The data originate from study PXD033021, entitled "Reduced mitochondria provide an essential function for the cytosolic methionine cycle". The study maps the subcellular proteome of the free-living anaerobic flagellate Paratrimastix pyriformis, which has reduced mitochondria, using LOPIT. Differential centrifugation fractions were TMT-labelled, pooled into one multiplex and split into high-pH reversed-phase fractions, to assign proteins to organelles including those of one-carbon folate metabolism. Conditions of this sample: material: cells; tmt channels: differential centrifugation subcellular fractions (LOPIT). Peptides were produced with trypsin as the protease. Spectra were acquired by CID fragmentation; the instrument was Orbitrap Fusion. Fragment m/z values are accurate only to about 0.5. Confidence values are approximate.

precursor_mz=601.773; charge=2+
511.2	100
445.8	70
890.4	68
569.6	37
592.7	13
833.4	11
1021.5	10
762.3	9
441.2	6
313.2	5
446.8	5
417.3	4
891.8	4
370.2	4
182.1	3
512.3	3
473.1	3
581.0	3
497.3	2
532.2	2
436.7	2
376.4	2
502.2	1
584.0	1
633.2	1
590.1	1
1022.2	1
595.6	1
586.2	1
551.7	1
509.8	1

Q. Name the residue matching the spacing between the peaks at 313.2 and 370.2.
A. The interval measures 57.0 and matches glycine (G), residue mass 57.0.

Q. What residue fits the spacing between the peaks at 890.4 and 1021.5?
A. Measured gap 131.1 versus residue mass 131.0: a match to methionine (M).

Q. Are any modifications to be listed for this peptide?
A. Yes, the peptide carries a TMT 6/10/11-plex tag on the N-terminus and carbamidomethylation on C3.

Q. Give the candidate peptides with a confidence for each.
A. (+229.16)-AAC(+57.02)TEAGMY, probability 0.99

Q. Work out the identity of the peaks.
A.
182.1: y1
313.2: y2
370.2: y3
441.2: y4
592.7: precursor-H2O++
762.3: b5
833.4: b6
890.4: b7
1021.5: b8

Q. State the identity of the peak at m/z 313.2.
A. Identity of m/z 313.2: y2 - the last 2 residues (MY), charge 1+.